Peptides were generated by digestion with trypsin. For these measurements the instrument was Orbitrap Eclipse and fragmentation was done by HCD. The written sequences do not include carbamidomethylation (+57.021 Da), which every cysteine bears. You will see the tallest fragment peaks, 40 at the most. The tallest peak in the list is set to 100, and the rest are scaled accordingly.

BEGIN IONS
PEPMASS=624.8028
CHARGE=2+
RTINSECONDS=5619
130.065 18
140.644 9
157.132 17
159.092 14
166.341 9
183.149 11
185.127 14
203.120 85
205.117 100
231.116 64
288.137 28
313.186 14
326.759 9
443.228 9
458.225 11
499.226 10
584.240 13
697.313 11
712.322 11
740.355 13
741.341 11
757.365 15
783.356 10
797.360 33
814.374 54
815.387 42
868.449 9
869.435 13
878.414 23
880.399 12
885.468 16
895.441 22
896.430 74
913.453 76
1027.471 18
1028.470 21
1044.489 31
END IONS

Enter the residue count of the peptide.
Residue count: 12.

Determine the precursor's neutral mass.
Result 1247.591 Da; calc: (m/z − 1.00728) × 2.

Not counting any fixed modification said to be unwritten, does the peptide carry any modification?
No, none to report.

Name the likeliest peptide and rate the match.
LAQSNGWGVMVS
How sure: 99%

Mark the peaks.
205.117 = y_2, 185.127 = b_2, 313.186 = b_3, 757.365 = b_7, 814.374 = b_8, 913.453 = b_9, 1044.489 = b_10, 797.360 = b_8-NH3, 895.441 = b_9-H2O, 896.430 = b_9-NH3, 1027.471 = b_10-NH3, 157.132 = a_2, 203.120 = int. VM-CO, 231.116 = int. VM, 288.137 = int. GVM, 159.092 = immonium W, 1028.470 = b_10-NH3 isotope

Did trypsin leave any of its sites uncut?
No, none.